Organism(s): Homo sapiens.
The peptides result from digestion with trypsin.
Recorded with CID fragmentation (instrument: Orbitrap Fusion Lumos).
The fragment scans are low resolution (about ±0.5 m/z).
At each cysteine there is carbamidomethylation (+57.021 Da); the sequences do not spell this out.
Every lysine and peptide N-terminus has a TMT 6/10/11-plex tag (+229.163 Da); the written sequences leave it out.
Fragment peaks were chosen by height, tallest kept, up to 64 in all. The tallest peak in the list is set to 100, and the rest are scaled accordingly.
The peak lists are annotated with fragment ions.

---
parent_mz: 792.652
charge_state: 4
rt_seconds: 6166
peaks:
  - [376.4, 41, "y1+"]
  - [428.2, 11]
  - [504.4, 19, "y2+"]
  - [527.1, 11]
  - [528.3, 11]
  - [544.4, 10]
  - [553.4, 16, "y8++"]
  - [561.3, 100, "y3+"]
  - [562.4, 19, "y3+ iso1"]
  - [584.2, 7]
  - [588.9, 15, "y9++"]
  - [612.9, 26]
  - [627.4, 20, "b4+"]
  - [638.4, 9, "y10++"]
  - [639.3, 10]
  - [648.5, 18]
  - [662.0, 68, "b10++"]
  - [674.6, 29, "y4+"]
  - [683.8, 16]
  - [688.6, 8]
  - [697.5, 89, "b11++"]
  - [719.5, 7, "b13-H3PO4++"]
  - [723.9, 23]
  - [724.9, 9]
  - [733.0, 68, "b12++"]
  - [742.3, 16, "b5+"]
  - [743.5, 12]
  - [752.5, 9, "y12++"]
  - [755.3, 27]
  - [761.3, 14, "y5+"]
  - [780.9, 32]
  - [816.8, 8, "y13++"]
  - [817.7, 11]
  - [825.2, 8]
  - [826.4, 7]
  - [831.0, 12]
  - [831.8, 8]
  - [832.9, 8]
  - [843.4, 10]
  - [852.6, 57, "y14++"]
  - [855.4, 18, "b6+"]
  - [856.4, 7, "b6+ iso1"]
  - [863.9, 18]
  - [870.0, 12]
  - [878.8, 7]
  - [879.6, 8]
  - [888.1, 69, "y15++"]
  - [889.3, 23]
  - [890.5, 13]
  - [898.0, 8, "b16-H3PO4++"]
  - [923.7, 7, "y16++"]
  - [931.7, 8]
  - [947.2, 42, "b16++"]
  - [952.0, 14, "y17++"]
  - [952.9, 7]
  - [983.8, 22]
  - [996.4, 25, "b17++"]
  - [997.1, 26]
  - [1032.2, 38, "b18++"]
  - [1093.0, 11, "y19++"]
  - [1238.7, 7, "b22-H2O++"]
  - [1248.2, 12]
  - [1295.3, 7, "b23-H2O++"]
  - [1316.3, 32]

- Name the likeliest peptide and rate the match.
  GLQVDLQS(+79.97)DGAAAEDIVASEQSLGQK
Match probability: 99%

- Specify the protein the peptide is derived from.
  DNA replication licensing factor MCM4 (MCM4, P33991), residues 124 to 149.